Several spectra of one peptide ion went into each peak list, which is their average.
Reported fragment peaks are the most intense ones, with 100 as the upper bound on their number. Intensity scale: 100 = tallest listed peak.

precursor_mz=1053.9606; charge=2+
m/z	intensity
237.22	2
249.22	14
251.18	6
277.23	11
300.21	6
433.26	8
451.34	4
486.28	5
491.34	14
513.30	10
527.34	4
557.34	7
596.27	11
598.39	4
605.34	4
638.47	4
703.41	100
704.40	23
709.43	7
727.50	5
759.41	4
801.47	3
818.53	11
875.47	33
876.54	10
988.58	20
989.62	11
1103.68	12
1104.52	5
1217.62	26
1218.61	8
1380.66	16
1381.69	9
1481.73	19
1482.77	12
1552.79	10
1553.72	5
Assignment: IYDYATYNDLGDPDSDAAK
Reliability: almost certain, 99%
Modified residues: none
Formula: C92H131N21O36
Fragment ions:
703.41: y7
875.47: y9
1217.62: y12
704.40: y7 13C
988.58: y10
1481.73: y14
1380.66: y13
249.22: a2
491.34: y5
1482.77: y14 13C
1103.68: y11
989.62: y10 13C
818.53: y8
277.23: b2
876.54: y9 13C
1552.79: y15
1381.69: y13 13C
1218.61: y12 13C
709.43: b6-H2O
1104.52: y11 13C
727.50: b6
1553.72: y15 13C
527.34: a4
598.39: a5
801.47: y8-NH3

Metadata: Sampled organism(s): Zea mays. Ions fragmented via HCD. Low-resolution MS/MS; allow 0.5 m/z on fragment masses.